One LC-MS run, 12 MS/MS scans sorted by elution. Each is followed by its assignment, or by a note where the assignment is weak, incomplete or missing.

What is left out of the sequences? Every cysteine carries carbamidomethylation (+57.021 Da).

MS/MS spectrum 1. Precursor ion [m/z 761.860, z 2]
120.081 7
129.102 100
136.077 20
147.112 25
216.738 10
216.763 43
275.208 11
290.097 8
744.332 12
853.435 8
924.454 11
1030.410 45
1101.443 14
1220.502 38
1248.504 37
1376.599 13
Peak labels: y1 = 147.112 | y2 = 275.208 | b3 = 290.097 | b10 = 1030.410 | b11 = 1101.443 | b12 = 1248.504 | b13 = 1376.599 | y1-H2O = 129.102 | F immonium = 120.081 | Y immonium = 136.077
Proposed peptides:
#1 SSDYAQGIADAFKK plus a sodium ion in place of a proton (+21.982 Da), site not determined, probability 40%

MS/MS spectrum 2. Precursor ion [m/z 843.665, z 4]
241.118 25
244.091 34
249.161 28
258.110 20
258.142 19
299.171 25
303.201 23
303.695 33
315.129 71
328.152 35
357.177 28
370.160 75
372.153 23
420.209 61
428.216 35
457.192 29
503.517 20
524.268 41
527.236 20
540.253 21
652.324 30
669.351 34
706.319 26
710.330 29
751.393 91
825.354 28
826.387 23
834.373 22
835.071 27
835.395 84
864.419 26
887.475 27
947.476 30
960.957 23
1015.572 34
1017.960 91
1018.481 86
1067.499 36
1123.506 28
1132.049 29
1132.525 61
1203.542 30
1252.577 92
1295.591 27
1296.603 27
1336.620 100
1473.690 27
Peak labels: y4 = 420.209 | y13 = 1336.620 | y14 = 1473.690 | y18(2+) = 960.957 | y19(2+) = 1017.960 | y20(2+) = 1067.499 | y22(2+) = 1203.542 | y23(3+) = 835.071 | y24(2+) = 1295.591 | b7 = 669.351 | b19(2+) = 1018.481 | b5-NH3 = 524.268 | b7-NH3 = 652.324 | b22-H2O(2+) = 1132.049 | b22-NH3(2+) = 1132.525 | int GIS = 258.142 | int NEA = 315.129 | int INE = 357.177 | int PEE[Methyl] = 370.160 | int SPEE[Methyl] = 457.192
Proposed peptides:
#1 LAINEAGISPEE[Methyl]VNYVNAHGTSTQANEKGESK, probability 20%
#2 LAINEAGISPE[Methyl]EVNYVNAHGTSTQANEKGESK, probability 20%
Same sequence; the site is what is uncertain.

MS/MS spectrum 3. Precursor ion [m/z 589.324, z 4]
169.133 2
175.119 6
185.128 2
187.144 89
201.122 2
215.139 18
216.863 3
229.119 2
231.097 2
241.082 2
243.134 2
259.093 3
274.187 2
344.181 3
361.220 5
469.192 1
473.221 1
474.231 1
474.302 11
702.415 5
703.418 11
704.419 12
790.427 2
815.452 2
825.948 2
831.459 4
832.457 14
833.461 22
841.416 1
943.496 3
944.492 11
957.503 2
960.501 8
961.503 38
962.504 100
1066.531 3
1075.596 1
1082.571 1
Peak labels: y1 = 175.119 | y2 = 274.187 | y4 = 474.302 | y6 = 702.415 | b2 = 215.139 | a2 = 187.144 | y6 13C = 703.418
Proposed peptides:
#1 TLVHFALKTFDYSKVETVVR picked at isotope +1, probability 80%

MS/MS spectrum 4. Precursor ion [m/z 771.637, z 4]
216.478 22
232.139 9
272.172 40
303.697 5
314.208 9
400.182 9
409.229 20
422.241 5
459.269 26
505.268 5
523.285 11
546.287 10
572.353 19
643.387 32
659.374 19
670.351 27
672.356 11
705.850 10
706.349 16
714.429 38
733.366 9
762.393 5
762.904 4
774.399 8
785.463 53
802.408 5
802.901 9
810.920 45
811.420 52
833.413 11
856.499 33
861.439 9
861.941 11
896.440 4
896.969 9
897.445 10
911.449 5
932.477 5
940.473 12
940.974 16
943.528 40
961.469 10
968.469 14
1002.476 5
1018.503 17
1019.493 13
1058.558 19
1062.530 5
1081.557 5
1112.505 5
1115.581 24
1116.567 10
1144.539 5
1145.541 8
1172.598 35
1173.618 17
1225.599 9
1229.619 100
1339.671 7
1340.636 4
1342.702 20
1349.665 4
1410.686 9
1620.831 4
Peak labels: none
Proposed peptides: unknown

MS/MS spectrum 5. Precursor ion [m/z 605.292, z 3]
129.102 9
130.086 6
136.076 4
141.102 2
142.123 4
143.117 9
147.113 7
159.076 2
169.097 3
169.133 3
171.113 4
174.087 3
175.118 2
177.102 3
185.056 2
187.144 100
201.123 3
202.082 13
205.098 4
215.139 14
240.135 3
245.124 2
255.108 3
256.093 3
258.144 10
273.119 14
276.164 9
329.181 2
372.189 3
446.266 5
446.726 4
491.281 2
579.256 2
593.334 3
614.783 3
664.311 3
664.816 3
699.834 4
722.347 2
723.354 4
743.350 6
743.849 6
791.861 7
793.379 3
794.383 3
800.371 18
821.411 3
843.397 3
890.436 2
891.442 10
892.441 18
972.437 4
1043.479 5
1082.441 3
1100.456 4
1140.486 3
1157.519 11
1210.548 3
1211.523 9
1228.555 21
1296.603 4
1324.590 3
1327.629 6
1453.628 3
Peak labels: y1 = 147.113 | y4 = 446.266 | y5 = 593.334 | y7 = 821.411 | y8 = 972.437 | y9 = 1043.479 | y10 = 1157.519 | y10(2+) = 579.256 | y11 = 1228.555 | y11(2+) = 614.783 | y12 = 1327.629 | y12(2+) = 664.311 | y13(2+) = 699.834 | y14(2+) = 743.350 | y15(2+) = 800.371 | b2 = 215.139 | b3 = 329.181 | y1-H2O = 129.102 | y1-NH3 = 130.086 | y2-H2O = 258.144 | y10-NH3 = 1140.486 | y11-H2O = 1210.548 | y11-NH3 = 1211.523 | y15-NH3(2+) = 791.861 | a2 = 187.144 | int AV-CO = 143.117 | int SA = 159.076 | int AV = 171.113 | int NS-CO = 174.087 | int FG-CO = 177.102 | int NS = 202.082 | int FG = 205.098 | int NSA-H2O = 255.108 | int NSA = 273.119 | int NSAV = 372.189 | y12(2+) 13C = 664.816 | y14(2+) 13C = 743.849
Proposed peptides:
#1 TLNSAVANAENNFGLEK with a sodium ion in place of a proton (+21.982 Da) (unlocalised), probability 90%
Protein match: Large ribosomal subunit protein uL22 (rplV, Q8DS19)

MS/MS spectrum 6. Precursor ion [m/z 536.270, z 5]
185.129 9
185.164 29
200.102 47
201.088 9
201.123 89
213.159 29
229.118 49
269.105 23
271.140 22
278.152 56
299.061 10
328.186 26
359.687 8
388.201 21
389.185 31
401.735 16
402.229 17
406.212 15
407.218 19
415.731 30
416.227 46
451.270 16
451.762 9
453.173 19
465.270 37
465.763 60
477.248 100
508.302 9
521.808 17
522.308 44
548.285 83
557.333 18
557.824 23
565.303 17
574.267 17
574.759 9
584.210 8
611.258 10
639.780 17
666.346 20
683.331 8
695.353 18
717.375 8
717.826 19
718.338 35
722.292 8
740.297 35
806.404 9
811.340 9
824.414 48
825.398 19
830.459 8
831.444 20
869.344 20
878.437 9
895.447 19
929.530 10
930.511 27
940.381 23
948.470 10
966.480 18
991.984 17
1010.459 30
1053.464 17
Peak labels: y2 = 278.152 | y3 = 406.212 | y4 = 477.248 | y5 = 548.285 | y6 = 695.353 | y9 = 1010.459 | y10(2+) = 574.267 | y11(2+) = 639.780 | y13(2+) = 717.826 | b6(2+) = 359.687 | b7 = 831.444 | b7(2+) = 416.227 | b8 = 930.511 | b8(2+) = 465.763 | b9(2+) = 522.308 | b10(2+) = 557.824 | b18(2+) = 991.984 | y3-H2O = 388.201 | y3-NH3 = 389.185 | b7-H2O(2+) = 407.218 | int LA = 185.129 | int IV-CO = 185.164 | int AQ = 200.102 | int AE = 201.088 | int IV = 213.159 | int MH = 269.105 | int AAQ = 271.140 | int HGEE = 453.173
Proposed peptides:
#1 SKN[Deamidated]HHLIVLAEGVMHGEEFAAQMK, probability 80%

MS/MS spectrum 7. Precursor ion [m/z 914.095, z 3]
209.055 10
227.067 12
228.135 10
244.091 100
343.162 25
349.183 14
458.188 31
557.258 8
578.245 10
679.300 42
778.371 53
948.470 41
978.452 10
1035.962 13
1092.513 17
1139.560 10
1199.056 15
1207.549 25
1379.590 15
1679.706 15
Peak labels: y3 = 349.183 | y5 = 578.245 | y6 = 679.300 | y7 = 778.371 | y9 = 948.470 | y12 = 1207.549 | y14 = 1379.590 | y19(2+) = 978.452 | y20(2+) = 1035.962 | y21(2+) = 1092.513 | b2 = 244.091 | b3 = 343.162 | b4 = 458.188 | b5 = 557.258 | b2-NH3 = 227.067 | int QV = 228.135
Proposed peptides:
#1 DQVDVLN[Deamidated]LYGDKGDGSDGIVTNDSSR, probability 60%
#2 DQVDVLNLYGDKGDGSDGIVTNDSSR picked at isotope +1, probability 30%
Either deamidation, or the instrument picked a heavier isotope.
Protein match: Alpha/beta hydrolase (IGS65_002895, A0AAX1K3T3)

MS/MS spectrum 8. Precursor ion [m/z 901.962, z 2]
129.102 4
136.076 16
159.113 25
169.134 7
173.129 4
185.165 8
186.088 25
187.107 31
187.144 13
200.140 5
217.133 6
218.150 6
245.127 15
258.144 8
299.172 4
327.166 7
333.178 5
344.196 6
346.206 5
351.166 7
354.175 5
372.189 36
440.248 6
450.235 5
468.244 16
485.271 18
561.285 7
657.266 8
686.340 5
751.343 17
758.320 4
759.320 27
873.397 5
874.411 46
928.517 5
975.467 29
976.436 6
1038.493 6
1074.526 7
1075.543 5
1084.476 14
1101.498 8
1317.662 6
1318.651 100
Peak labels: y2 = 218.150 | y3 = 333.178 | y5 = 561.285 | y8 = 874.411 | y9 = 975.467 | y10 = 1074.526 | y12 = 1318.651 | b2 = 187.107 | b3 = 258.144 | b4 = 372.189 | b5 = 485.271 | y1-H2O = 129.102 | y2-H2O = 200.140 | b4-H2O = 354.175 | b5-NH3 = 468.244 | a2 = 159.113 | int AN = 186.088 | int PF-CO = 217.133 | int PF = 245.127 | int ANI = 299.172 | int PFV = 344.196
Proposed peptides:
#1 SVANIPFVTPSQ[Deamidated]DLDAK, probability 95%
Calculated mass: 1801.9098 Da; Protein match: Phosphoserine aminotransferase (serC, Q8DSV3)

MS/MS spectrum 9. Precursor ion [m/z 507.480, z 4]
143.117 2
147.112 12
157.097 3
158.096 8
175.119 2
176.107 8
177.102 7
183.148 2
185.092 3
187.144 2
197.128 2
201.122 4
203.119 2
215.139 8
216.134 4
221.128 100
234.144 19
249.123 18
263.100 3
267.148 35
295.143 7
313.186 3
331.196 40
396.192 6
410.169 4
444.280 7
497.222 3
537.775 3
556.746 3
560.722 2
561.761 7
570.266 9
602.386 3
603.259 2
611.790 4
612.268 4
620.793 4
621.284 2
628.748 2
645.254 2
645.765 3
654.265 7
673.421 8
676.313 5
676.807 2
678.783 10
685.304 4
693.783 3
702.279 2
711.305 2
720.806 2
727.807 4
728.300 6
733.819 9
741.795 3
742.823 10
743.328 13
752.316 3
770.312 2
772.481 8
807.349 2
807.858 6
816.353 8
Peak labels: none
Proposed peptides: not identified

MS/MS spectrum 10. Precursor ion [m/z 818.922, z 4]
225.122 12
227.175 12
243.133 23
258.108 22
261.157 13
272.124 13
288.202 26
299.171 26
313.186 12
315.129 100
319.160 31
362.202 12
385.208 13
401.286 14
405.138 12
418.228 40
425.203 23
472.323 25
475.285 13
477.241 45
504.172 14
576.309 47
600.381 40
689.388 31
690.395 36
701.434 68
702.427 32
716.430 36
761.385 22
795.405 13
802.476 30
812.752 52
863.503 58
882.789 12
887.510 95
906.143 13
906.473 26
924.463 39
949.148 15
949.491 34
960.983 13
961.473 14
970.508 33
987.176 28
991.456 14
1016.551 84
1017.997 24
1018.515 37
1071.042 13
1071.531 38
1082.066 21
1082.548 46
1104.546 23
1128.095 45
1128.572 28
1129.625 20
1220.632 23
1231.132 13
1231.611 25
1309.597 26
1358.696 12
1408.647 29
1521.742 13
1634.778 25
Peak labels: y3 = 319.160 | y4 = 418.228 | y11 = 1309.597 | y12 = 1408.647 | y13 = 1521.742 | y13(2+) = 761.385 | y18(2+) = 1017.997 | y19(2+) = 1082.066 | y22(2+) = 1231.132 | y25(2+) = 1358.696 | y25(3+) = 906.143 | y26(3+) = 949.148 | b3 = 315.129 | y25(3+) 13C = 906.473 | y26(3+) 13C = 949.491
Proposed peptides:
#1 GEQLEAAINALKN[Deamidated]GEVLLVENTRFEDVDGK, probability 55%

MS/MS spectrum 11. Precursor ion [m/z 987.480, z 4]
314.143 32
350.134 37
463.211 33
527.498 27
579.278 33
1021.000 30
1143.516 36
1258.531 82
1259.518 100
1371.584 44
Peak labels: y5 = 579.278 | y10 = 1143.516 | y11 = 1258.531 | y12 = 1371.584 | b3 = 314.143 | int ADY = 350.134
Proposed peptides:
#1 NQADYILANDLTMISADKHLAYLLDDTNAYMAETK picked at isotope +1, probability 55%

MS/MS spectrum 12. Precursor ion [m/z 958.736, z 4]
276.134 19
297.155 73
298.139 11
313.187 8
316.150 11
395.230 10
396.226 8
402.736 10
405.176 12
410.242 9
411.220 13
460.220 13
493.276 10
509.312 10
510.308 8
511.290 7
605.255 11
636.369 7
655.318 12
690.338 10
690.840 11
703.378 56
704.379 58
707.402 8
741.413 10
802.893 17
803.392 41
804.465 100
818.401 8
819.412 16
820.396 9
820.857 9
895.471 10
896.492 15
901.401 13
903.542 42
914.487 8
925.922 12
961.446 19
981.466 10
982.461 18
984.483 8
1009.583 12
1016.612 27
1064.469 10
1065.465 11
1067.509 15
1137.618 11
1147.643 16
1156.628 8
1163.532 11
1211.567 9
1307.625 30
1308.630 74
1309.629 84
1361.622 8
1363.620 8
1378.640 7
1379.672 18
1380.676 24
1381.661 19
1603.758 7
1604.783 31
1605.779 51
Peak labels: y9 = 1211.567 | y13(2+) = 819.412 | b12 = 1381.661 | y11-H2O = 1378.640 | b4-H2O = 411.220 | b10-H2O = 1163.532
Proposed peptides:
#1 SLLDQCVDHILSINKTNIEIQKGNFTSWWENK picked at isotope +1, probability 30%

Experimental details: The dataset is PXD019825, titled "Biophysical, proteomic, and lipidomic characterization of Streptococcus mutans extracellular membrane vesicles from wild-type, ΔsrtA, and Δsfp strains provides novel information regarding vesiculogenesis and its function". Sample organism: Streptococcus mutans serotype C. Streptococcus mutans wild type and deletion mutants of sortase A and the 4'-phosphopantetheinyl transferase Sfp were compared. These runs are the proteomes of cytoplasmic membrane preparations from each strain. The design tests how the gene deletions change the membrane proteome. Conditions of this sample: material: cytoplasmic membrane; medium: Terleckyj defined medium; genotype: srtA deletion. Proteins were cut into peptides with trypsin. The spectra were recorded on Q Exactive HF.